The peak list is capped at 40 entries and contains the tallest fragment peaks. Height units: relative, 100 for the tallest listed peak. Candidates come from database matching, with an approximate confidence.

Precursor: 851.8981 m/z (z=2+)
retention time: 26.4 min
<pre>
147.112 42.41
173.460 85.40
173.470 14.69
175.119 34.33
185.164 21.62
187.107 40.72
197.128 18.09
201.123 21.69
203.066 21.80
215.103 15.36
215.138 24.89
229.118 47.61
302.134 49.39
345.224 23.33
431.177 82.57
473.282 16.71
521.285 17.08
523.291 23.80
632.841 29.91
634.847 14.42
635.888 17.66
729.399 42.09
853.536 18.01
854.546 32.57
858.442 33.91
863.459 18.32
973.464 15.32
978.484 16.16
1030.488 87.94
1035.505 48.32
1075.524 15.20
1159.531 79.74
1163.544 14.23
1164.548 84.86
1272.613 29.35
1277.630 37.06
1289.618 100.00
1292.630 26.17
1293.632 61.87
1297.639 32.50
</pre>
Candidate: SDVEIEGDEGAQQGIR
Chance of being right: 99%
Modifications: none
Calculated mass: 1701.7806 Da
Intensity explained: 35%
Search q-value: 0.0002
Observed mass: 1701.782 Da
Ions assigned: 1030.488 = y(10)+ | 431.177 = b(4)+ | 1159.531 = y(11)+ | 302.134 = b(3)+ | 729.399 = y(7)+ | 175.119 = y(1)+ | 858.442 = y(8)+ | 1272.613 = y(12)+ | 345.224 = y(3)+ | 203.066 = b(2)+ | 473.282 = y(4)+ | 973.464 = y(9)+

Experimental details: Enzymatic digestion was performed using trypsin. Which instrument and fragmentation? Orbitrap Fusion and HCD.